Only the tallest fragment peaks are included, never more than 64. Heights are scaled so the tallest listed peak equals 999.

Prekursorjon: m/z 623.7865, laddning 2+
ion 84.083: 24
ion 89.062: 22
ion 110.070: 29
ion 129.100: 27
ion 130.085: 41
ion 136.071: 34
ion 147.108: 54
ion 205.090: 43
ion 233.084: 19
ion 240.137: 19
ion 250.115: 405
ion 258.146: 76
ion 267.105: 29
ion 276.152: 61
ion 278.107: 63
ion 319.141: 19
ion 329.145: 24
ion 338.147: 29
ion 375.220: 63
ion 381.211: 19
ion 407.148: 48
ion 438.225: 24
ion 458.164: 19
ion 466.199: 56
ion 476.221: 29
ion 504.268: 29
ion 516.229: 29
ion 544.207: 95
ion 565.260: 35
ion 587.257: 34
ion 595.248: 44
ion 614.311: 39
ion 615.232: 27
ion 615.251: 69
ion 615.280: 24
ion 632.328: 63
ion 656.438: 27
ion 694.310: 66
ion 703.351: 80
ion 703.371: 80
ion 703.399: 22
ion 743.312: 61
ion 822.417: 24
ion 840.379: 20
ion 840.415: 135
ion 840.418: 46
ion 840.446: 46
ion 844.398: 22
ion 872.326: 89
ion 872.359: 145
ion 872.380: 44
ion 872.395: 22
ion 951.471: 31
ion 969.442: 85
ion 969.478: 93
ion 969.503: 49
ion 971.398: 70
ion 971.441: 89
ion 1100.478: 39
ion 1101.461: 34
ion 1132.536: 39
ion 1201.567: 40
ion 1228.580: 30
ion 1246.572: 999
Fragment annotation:
276.152: y2
375.220: y3
504.268: y4
632.328: y5
703.371: y6
840.418: y7
969.478: y8
1132.536: y9
544.207: b4
615.251: b5
743.312: b6
872.359: b7
971.441: b8
1100.478: b9
130.085: y1-NH3
258.146: y2-H2O
614.311: y5-H2O
822.417: y7-H2O
951.471: y8-H2O
476.221: y8-H2O(2+)
250.115: a2
587.257: a5
615.280: parent-NH3(2+)
1246.572: parent
329.145: int(AQE)
338.147: int(EHA)
84.083: immonium K-NH3
110.070: immonium H
Putative peptide: (cam)-GYEHAQEVEK
ID confidence: probable
Other candidates: none found
Modified residues: carbamidomethylation on the N-terminus
Calculated monoisotopic mass: 1245.5626 Da
Mass error: -3.3 ppm
Intensity explained: 65%
Measured neutral mass: 1245.558 Da
Order not shown by the fragments: none

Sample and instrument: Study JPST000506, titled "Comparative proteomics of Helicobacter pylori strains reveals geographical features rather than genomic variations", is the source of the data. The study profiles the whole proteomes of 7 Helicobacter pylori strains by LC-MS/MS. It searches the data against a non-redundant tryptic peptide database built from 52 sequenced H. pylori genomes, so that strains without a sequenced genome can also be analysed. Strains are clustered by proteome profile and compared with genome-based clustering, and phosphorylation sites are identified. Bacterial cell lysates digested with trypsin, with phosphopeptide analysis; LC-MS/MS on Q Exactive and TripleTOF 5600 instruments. Recorded for this sample: organism: Helicobacter pylori. Digestion: trypsin.